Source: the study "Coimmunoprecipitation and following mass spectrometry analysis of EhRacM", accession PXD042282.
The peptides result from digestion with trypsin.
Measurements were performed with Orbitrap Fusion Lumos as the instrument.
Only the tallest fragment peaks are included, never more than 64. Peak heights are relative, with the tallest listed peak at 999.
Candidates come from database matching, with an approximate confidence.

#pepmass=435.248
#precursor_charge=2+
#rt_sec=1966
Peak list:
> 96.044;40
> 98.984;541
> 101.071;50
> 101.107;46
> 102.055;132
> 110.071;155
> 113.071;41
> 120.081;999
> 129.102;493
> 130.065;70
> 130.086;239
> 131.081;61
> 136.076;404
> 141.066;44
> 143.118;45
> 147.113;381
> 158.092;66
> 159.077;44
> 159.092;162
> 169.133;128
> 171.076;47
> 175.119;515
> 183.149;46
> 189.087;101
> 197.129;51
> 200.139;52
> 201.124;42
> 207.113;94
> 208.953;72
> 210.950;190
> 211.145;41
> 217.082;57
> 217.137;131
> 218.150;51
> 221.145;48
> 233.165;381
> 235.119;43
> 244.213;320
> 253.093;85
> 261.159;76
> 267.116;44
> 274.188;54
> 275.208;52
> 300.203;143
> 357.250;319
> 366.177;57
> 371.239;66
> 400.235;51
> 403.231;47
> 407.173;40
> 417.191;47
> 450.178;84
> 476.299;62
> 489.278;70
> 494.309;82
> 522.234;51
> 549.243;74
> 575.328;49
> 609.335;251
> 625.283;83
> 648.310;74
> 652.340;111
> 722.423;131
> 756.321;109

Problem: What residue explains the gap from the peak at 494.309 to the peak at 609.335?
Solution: The gap comes to 115.026. The residue that fits is aspartate (D), residue mass 115.027.

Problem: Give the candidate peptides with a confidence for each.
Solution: FIDHPLK
Est. probability: 0.99

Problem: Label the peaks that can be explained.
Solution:
m/z 101.11: imm(K)
m/z 110.07: imm(H)
m/z 120.08: imm(F)
m/z 129.10: y1-H2O+
m/z 130.09: y1-NH3+
m/z 147.11: y1+
m/z 233.17: a2+
m/z 261.16: b2+
m/z 357.25: y3+
m/z 366.18: int IDH
m/z 476.30: y4-H2O+
m/z 494.31: y4+
m/z 609.34: y5+
m/z 722.42: y6+

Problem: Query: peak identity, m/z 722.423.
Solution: The ion y6+ gives the peak at m/z 722.423; it corresponds to the last 6 residues (IDHPLK), charge 1+.

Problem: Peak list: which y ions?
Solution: y1, y3, y4, y5 and y6.